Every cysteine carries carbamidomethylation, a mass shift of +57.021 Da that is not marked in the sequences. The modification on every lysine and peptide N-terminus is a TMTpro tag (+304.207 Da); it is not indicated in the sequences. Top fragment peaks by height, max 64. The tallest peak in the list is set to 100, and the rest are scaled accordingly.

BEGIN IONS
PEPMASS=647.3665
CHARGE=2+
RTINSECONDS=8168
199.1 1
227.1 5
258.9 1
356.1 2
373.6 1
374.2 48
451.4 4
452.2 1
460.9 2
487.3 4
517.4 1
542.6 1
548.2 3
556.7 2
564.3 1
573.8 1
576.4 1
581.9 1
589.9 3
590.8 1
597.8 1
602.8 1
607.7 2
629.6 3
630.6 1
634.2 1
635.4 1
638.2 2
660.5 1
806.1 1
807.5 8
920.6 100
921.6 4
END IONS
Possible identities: {"LELFLPEE": "75%"}
Neutral mass: 1292.718 Da
Fragment matches:
mz,ion
920.6,b5
374.2,y3
807.5,b4
487.3,y4
921.6,b5 M+1
638.2,precursor-18(2+)
356.1,y3-18

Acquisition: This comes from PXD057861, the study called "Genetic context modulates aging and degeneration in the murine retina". The material is from Mus musculus. Experimental condition: material: retina; mixed conditions: nine mouse strains at 4, 12 and 18 months, both sexes, plus pooled carrier channel. The protease here was trypsin. These are CID spectra acquired on Orbitrap Eclipse. Fragment masses are of low resolution, good to about 0.5 m/z.